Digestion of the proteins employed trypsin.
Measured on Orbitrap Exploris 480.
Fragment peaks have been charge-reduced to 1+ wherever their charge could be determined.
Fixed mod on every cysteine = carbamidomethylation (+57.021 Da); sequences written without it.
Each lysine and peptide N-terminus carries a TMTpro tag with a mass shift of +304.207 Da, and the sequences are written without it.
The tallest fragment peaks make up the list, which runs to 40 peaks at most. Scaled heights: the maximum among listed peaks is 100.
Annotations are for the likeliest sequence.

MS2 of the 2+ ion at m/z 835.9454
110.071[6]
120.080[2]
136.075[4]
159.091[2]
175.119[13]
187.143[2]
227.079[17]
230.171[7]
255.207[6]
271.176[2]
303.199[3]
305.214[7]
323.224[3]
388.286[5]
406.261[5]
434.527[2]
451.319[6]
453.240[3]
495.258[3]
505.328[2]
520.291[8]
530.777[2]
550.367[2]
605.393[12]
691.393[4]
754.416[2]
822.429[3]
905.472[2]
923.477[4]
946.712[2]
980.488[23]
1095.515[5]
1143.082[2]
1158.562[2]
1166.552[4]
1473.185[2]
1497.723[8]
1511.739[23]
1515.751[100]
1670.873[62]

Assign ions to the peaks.
175.12 (y1), 271.18 (y2-NH3), 305.21 (tag ion), 406.26 (b1), 505.33 (b2), 520.29 (y4), 691.39 (b4), 822.43 (b5), 905.47 (b6-H2O), 923.48 (b6), 980.49 (y8), 1095.52 (y9), 1166.55 (y10), 1670.87 (p)

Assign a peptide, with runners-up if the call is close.
TVADMTVETMLR [0.99]

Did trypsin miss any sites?
It has none.

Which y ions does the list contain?
y1, y4, y8, y9 and y10.

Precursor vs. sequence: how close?
The computed m/z is 835.9425; the error is therefore +3.5 ppm.